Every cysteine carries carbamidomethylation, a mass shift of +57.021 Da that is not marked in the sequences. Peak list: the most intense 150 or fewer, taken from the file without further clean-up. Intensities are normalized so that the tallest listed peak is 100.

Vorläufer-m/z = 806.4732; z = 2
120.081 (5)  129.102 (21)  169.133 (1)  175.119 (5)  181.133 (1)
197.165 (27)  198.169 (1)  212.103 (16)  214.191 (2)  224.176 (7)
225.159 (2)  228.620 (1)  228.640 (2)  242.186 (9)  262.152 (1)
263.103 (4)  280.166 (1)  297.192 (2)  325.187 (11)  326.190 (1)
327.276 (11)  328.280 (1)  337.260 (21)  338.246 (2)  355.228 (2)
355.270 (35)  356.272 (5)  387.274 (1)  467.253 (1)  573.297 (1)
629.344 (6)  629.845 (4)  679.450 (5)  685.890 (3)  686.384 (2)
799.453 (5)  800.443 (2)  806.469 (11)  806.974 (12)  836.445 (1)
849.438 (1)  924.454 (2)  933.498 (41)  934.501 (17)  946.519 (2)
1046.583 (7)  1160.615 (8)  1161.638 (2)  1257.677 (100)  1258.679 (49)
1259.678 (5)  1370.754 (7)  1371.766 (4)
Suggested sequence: KLIPNIPFQCLLR (confidence 0.99)
Mods: only the fixed ones
Calculated mass: 1610.9331 Da
Share of listed intensity explained: 83%
Cleavages seen: 7 of 12
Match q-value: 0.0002
Source protein: Pyruvate carboxylase 1 (pyc-1, O17732)
Taxon: Caenorhabditis elegans
Observed mass: 1610.932 Da
Explained peaks: 120.081 is imm(F), 175.119 is y1, 212.103 is PN internal, 214.191 is a2, 224.176 is b2-18, 225.159 is b2-17, 242.186 is b2, 325.187 is IPN internal, 326.190 is IPN internal M+1, 327.276 is a3, 328.280 is a3 M+1, 337.260 is b3-18, 338.246 is b3-17, 355.270 is b3, 356.272 is b3 M+1, 467.253 is y7^2, 629.344 is y10^2, 629.845 is y10^2 M+1, 679.450 is b6, 685.890 is y11^2, 806.469 is prec^2, 806.974 is prec^2 M+1, 836.445 is y6, 933.498 is y7, 934.501 is y7 M+1, 1046.583 is y8, 1160.615 is y9, 1257.677 is y10, 1258.679 is y10 M+1, 1259.678 is y10 M+2, 1370.754 is y11, 1371.766 is y11 M+1

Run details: Biological source: Caenorhabditis elegans. Recorded for this sample: material: whole animals, neuronal proteins labelled by TurboID; genotype: pkc-1(nj3) loss of function; pan-neuronal TurboID; time: young adult; extract: streptavidin-enriched proteins, total peptides. Digest: trypsin. The instrument in this experiment was Q Exactive HF; ions were fragmented by HCD.